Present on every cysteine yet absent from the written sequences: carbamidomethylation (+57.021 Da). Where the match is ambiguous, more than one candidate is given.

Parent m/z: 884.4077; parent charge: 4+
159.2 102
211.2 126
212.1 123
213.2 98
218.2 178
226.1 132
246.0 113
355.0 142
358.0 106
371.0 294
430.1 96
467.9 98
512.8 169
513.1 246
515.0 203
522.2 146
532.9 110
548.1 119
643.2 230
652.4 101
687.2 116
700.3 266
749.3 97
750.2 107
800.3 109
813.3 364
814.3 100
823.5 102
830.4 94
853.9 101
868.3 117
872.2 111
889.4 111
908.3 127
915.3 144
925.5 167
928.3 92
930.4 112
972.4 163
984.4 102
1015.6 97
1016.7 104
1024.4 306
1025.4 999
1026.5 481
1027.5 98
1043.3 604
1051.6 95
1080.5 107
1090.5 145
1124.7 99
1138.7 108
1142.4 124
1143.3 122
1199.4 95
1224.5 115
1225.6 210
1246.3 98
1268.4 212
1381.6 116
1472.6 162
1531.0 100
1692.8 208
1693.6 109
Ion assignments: 1025.4 (y9); 1043.3 (b9); 1026.5 (y9 M+1); 813.3 (y7); 700.3 (y6); 513.1 (y9^2 or b9-H2O^2); 643.2 (y5); 1225.6 (y11); 1692.8 (y15); 972.4 (b8); 1472.6 (b13); 522.2 (b9^2); 915.3 (b7); 1142.4 (b10); 687.2 (b5); 800.3 (b6); 814.3 (y7 M+1); 1199.4 (b11 or b21^2); 928.3 (y8)
Shortlist:
1. HQCTCIDGAVGCIPLCPQELSLPN[Deamidated]LGCPNPR: 95%
Theoretical neutral mass: 3533.5982 Da | Precursor error: +1.0 ppm | Matched intensity: 46% | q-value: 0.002 | Order not shown by the fragments: H1-C5, G11-I13, P14-C16, P17-L20, S21-L22, C27-R31

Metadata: Digest: trypsin. Which fragmentation method? HCD. Expect fragment mass errors of up to 0.5 m/z.